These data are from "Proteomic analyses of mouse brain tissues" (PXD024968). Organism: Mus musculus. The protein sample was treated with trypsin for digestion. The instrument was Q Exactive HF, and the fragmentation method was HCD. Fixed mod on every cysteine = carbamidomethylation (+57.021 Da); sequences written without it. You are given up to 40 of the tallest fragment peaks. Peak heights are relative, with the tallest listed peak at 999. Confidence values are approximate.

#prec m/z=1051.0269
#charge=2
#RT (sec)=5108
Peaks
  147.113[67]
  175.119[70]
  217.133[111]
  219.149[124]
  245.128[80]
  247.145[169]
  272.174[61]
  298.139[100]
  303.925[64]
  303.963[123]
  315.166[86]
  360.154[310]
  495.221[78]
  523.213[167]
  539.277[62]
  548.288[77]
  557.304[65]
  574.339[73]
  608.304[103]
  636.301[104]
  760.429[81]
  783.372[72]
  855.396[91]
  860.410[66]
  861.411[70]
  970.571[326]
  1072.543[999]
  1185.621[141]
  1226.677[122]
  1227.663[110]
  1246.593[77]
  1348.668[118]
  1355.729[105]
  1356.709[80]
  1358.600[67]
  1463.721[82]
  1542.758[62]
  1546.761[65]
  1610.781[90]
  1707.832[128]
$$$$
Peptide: FVFPFDYLPAEQVCAVAK
Conf.: 0.99
Modifications: only the fixed ones
Theoretical neutral mass: 2100.0390 Da
Mass error: +0.1 ppm
Backbone bonds with an ion: 9 of 17
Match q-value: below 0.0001
Organism: Mus musculus
Residues the ladder does not order: F1-V2, P9-V13, C14-A17
Interpreted peaks: y1 (147.113), y5 (548.288), y10 (1072.543), y11 (1185.621), y12 (1348.668), y13 (1463.721), y14 (1610.781), y15 (1707.832), b2 (247.145), a2 (219.149), internal PAE (298.139), internal PFD (360.154), internal PFDY (523.213), internal PFDYL (636.301)
Likely interfering peptide: LNSLTVVAGEPAELQASIEGAQPISVQWLK (3+), giving b3 (315.166), y6 (760.429), y8 (970.571), y12 (1355.729)